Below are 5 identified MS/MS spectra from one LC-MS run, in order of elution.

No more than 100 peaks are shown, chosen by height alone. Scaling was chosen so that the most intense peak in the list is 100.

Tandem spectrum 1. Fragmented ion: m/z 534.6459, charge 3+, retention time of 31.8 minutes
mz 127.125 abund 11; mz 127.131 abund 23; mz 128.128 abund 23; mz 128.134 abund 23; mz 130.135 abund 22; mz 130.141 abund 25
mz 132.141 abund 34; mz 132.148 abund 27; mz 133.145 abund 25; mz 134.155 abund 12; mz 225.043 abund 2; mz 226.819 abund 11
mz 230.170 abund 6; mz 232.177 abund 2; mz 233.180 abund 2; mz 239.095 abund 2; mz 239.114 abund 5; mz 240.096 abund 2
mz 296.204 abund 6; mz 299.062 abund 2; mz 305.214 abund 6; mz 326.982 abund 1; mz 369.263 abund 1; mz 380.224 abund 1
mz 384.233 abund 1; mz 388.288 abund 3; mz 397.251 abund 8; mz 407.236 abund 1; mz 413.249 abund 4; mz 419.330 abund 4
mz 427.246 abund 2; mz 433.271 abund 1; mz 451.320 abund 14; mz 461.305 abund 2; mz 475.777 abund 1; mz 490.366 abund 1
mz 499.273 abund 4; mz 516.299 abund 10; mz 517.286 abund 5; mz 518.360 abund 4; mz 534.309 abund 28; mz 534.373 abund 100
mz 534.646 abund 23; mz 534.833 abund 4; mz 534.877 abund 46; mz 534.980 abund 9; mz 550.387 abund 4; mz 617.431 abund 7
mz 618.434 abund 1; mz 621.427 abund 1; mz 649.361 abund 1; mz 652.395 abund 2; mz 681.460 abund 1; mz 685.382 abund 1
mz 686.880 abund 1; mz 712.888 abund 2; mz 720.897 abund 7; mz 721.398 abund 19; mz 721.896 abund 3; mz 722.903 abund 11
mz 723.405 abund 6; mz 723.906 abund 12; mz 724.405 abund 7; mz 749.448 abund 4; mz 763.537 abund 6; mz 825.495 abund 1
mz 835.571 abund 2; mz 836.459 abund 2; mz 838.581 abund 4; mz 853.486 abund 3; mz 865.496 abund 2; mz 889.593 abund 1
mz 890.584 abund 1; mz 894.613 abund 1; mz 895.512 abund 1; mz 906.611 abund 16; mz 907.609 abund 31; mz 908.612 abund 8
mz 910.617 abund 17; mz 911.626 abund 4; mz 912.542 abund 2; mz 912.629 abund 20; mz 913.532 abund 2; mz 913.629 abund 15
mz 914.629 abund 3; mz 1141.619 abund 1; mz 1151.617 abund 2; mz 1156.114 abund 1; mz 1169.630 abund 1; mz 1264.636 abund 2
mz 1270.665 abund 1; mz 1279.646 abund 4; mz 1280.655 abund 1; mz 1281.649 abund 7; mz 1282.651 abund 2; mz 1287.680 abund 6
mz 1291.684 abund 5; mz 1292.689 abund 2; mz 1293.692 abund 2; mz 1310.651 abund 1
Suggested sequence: [+304.2071]-RTYQPSNK[+304.2071]
Posterior probability: 90%
Competing matches: n/a
Monoisotopic mass: 1600.9182 Da
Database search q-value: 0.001
Measured neutral mass: 1600.916 Da
Assigned peaks: 451.32 y1; 652.40 y3; 749.45 y4; 1141.62 y7; 853.49 b4; 427.25 b4^2+; 475.78 b5^2+; 1151.62 b7; 836.46 b4-NH3; 825.50 a4; 534.65 precursor^3+; 305.21 whole tag; 127.13 reporter; 127.13 reporter; 128.13 reporter; 128.13 reporter; 130.14 reporter; 130.14 reporter; 132.14 reporter; 132.15 reporter; 133.15 reporter; 134.16 reporter; 534.98 precursor^3+ iso1

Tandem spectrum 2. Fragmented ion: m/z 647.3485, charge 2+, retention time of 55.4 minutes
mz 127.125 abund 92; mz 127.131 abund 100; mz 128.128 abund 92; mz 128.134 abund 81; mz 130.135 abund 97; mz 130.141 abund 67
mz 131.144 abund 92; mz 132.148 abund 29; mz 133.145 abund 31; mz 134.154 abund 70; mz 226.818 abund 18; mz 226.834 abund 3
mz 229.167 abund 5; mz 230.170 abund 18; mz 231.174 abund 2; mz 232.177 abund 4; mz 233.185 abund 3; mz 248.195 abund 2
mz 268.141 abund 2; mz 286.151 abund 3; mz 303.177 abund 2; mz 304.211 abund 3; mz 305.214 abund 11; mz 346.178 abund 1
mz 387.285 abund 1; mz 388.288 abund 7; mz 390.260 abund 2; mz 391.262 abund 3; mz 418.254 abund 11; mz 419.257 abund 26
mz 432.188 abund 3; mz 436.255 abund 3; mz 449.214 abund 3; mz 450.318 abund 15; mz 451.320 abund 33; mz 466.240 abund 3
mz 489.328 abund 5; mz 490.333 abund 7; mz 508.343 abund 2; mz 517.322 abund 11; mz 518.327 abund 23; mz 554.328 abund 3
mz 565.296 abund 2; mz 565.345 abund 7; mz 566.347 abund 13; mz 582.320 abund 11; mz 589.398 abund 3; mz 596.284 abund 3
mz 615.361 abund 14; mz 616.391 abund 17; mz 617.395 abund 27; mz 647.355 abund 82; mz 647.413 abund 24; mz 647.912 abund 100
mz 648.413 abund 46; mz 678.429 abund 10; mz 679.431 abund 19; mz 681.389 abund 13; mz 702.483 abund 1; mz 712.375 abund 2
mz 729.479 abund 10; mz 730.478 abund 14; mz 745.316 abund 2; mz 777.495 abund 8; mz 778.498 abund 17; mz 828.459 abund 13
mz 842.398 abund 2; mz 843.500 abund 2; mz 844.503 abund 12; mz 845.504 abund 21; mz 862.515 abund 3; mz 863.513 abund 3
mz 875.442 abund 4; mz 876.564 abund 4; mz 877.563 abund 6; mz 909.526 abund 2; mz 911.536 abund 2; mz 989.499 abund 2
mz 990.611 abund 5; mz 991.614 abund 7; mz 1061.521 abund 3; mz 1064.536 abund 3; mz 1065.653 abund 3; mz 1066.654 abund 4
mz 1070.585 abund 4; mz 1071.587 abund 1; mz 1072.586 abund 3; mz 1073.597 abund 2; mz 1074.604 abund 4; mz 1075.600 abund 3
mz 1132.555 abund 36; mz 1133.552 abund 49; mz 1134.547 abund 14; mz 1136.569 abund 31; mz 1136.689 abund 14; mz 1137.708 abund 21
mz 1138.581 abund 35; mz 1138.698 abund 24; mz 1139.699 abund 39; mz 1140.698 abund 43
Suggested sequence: [+304.2071]-NYVFYQR
Posterior probability: 90%
Competing matches: n/a
Monoisotopic mass: 1292.6838 Da
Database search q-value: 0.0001
Measured neutral mass: 1292.682 Da
Assigned peaks: 303.18 y2; 466.24 y3; 712.38 y5; 875.44 y6; 419.26 b1; 582.32 b2; 681.39 b3; 828.46 b4; 286.15 y2-NH3; 449.21 y3-NH3; 596.28 y4-NH3; 565.30 b2-NH3; 391.26 a1; 554.33 a2; 305.21 whole tag; 127.13 reporter; 127.13 reporter; 128.13 reporter; 128.13 reporter; 130.14 reporter; 130.14 reporter; 131.14 reporter; 132.15 reporter; 133.15 reporter; 134.15 reporter

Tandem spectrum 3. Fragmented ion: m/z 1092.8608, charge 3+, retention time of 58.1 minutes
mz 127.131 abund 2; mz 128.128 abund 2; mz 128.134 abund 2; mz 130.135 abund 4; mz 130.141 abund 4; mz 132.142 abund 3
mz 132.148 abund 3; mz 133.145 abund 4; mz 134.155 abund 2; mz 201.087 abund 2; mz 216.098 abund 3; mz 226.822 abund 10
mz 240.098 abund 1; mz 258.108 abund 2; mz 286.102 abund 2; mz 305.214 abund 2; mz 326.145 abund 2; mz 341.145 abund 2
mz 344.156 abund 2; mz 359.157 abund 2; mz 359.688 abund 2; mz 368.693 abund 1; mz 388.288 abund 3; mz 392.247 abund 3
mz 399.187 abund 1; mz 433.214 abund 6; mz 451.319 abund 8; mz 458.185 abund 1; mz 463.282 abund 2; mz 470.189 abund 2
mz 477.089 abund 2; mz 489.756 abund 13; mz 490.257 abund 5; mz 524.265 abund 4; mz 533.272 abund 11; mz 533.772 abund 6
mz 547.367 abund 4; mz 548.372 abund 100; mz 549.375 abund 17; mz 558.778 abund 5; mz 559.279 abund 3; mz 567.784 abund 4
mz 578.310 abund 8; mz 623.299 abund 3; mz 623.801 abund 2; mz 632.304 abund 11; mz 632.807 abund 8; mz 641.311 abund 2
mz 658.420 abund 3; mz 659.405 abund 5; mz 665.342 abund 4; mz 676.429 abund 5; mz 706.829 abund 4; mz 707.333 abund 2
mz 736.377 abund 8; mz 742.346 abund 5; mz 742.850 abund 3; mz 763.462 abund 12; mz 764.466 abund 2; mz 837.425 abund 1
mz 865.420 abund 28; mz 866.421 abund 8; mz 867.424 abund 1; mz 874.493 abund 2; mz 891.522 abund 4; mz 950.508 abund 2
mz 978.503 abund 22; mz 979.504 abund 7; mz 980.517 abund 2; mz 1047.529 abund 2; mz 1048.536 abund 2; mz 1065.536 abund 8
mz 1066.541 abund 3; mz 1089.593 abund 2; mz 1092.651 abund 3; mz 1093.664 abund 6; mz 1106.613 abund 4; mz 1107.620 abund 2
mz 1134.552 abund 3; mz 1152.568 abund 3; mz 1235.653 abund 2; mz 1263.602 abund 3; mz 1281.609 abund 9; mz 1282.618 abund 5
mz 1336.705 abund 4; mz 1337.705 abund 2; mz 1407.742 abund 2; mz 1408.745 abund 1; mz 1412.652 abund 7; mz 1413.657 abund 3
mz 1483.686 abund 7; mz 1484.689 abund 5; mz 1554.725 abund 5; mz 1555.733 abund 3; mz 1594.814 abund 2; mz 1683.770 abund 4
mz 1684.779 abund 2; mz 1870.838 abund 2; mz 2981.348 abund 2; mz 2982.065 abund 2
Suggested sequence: [+304.2071]-SADSAEISSEMAAEGEATEQSQSQPK[+304.2071]
Posterior probability: 99%
Competing matches: n/a
Monoisotopic mass: 3275.5597 Da
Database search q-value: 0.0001
Measured neutral mass: 3275.561 Da
Assigned peaks: 451.32 y1; 548.37 y2; 676.43 y3; 763.46 y4; 891.52 y5; 1106.61 y7; 1235.65 y8; 1336.71 y9; 1407.74 y10; 392.25 b1; 463.28 b2; 578.31 b3; 665.34 b4; 736.38 b5; 865.42 b6; 978.50 b7; 1065.54 b8; 1152.57 b9; 1281.61 b10; 1412.65 b11; 1483.69 b12; 1554.73 b13; 1683.77 b14; 658.42 y3-H2O; 659.41 y3-NH3; 874.49 y5-NH3; 1089.59 y7-NH3; 1047.53 b8-H2O; 1134.55 b9-H2O; 1263.60 b10-H2O; 837.43 a6; 950.51 a7; 201.09 AE internal; 216.10 QS internal; 240.10 EQ-H2O internal; 258.11 EQ internal; 326.15 QSQ-H2O internal; 341.15 TEQ-H2O internal; 344.16 QSQ internal; 359.16 TEQ internal; 305.21 whole tag; 127.13 reporter; 128.13 reporter; 128.13 reporter; 130.14 reporter; 130.14 reporter; 132.14 reporter; 132.15 reporter; 133.15 reporter; 134.16 reporter; 549.38 y2 iso1; 764.47 y4 iso1; 866.42 b6 iso1; 867.42 b6 iso2; 979.50 b7 iso1; 1048.54 b8-H2O iso1; 1066.54 b8 iso1; 1107.62 y7 iso1; 1282.62 b10 iso1; 1337.71 y9 iso1; 1408.75 y10 iso1; 1413.66 b11 iso1; 1484.69 b12 iso1; 1555.73 b13 iso1; 1684.78 b14 iso1

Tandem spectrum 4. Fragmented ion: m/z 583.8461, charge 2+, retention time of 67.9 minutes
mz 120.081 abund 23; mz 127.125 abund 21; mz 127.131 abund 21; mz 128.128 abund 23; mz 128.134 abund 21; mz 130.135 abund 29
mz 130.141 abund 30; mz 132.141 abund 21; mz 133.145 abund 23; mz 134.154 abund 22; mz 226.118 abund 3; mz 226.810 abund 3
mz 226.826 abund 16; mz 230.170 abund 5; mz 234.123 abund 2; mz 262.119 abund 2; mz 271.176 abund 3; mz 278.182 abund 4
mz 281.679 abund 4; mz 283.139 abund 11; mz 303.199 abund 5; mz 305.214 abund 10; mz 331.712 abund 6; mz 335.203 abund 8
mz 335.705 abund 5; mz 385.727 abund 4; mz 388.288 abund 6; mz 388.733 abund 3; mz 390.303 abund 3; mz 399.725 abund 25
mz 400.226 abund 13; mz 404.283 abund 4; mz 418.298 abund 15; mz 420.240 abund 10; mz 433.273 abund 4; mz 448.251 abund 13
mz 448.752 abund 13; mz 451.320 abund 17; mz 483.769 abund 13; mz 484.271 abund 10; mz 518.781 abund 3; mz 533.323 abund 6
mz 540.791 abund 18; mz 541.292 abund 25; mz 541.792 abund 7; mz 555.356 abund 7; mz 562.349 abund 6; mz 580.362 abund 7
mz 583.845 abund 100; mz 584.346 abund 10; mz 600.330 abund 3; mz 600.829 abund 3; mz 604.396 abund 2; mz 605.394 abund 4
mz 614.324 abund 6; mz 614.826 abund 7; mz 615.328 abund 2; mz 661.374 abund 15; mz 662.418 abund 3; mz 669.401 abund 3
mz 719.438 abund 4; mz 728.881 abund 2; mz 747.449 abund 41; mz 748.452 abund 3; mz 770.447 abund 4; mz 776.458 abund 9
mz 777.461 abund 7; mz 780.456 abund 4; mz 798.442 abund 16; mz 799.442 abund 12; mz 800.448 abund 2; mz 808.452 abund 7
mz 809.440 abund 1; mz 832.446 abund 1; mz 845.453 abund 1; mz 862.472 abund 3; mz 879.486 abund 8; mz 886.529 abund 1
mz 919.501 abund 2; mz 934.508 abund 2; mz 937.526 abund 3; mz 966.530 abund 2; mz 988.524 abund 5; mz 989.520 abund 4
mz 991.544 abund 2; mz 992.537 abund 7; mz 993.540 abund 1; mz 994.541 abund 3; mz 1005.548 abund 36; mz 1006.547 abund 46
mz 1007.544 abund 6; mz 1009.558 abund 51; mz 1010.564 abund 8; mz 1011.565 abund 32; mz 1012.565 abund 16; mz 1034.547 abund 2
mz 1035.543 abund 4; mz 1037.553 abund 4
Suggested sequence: [+304.2071]-DLQFALR
Posterior probability: 95%
Competing matches: n/a
Monoisotopic mass: 1165.6780 Da
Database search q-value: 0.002
Measured neutral mass: 1165.678 Da
Assigned peaks: 747.45 y6; 420.24 b1; 533.32 b2; 808.45 b4; 879.49 b5; 271.18 y2-NH3; 780.46 a4; 583.85 precursor^2+; 120.08 immonium F; 305.21 whole tag; 127.13 reporter; 127.13 reporter; 128.13 reporter; 128.13 reporter; 130.14 reporter; 130.14 reporter; 132.14 reporter; 133.15 reporter; 134.15 reporter; 584.35 precursor^2+ iso1; 748.45 y6 iso1

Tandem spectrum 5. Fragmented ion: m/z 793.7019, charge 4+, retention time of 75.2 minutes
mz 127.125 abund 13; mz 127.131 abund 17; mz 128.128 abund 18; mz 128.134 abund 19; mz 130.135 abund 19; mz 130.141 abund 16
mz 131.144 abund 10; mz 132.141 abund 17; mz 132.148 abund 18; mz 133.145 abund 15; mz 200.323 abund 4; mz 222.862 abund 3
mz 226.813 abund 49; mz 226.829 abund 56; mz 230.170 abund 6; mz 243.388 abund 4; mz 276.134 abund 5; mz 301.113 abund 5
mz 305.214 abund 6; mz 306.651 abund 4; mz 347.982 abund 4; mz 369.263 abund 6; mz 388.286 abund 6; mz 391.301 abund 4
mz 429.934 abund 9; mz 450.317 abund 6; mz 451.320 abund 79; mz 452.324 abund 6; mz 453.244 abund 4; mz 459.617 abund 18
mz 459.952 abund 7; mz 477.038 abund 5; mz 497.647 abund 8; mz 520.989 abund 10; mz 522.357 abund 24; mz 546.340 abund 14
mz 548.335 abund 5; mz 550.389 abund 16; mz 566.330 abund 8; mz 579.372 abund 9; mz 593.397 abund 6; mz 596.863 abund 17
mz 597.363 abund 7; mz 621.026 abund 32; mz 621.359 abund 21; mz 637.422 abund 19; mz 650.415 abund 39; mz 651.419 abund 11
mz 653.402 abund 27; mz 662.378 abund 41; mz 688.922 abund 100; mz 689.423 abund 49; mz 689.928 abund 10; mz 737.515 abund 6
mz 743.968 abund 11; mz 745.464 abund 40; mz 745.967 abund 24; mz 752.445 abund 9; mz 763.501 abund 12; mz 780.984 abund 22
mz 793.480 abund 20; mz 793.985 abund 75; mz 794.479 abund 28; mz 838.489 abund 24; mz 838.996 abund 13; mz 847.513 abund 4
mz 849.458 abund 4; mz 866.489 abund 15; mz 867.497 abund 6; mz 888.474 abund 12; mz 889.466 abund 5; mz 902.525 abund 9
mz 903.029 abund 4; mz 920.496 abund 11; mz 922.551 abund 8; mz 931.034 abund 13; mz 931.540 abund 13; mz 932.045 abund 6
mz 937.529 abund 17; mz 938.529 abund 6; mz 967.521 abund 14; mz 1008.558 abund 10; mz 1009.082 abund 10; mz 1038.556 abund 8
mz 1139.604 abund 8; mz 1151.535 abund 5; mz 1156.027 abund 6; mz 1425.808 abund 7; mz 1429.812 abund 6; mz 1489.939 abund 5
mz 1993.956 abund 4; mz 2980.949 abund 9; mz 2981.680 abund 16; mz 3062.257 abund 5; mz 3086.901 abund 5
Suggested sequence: [+304.2071]-K[+304.2071]PAADTLAIADQGVGFAANDSVK[+304.2071]
Posterior probability: 99%
Competing matches: n/a
Monoisotopic mass: 3170.7757 Da
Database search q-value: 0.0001
Measured neutral mass: 3170.778 Da
Assigned peaks: 451.32 y1; 550.39 y2; 637.42 y3; 752.45 y4; 866.49 y5; 937.53 y6; 1008.56 y7; 737.52 b1; 369.26 b1^2+; 546.34 b5^2+; 596.86 b6^2+; 653.40 b7^2+; 688.92 b8^2+; 745.46 b9^2+; 780.98 b10^2+; 838.49 b11^2+; 902.53 b12^2+; 931.03 b13^2+; 1009.08 b15^2+; 849.46 y5-NH3; 920.50 y6-NH3; 889.47 y15-H2O^2+; 276.13 GFA internal; 301.11 DQG internal; 305.21 whole tag; 127.13 reporter; 127.13 reporter; 128.13 reporter; 128.13 reporter; 130.14 reporter; 130.14 reporter; 131.14 reporter; 132.14 reporter; 132.15 reporter; 133.15 reporter; 452.32 y1 iso1; 597.36 b6^2+ iso1; 689.42 b8^2+ iso1; 689.93 b8^2+ iso2; 745.97 b9^2+ iso1; 839.00 b11^2+ iso1; 867.50 y5 iso1; 903.03 b12^2+ iso1; 931.54 b13^2+ iso1; 932.05 b13^2+ iso2; 938.53 y6 iso1

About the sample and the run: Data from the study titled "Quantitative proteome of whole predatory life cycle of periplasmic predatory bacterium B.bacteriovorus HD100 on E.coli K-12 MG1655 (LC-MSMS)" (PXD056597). The sample comes from Bdellovibrio bacteriovorus HD100. Conditions of this sample: strain: HD100 and K-12 MG1655; material: cell pellet; genotype: wild type; medium: Ca/HEPES buffer. Protease: trypsin. The instrument in this experiment was Orbitrap Fusion Lumos.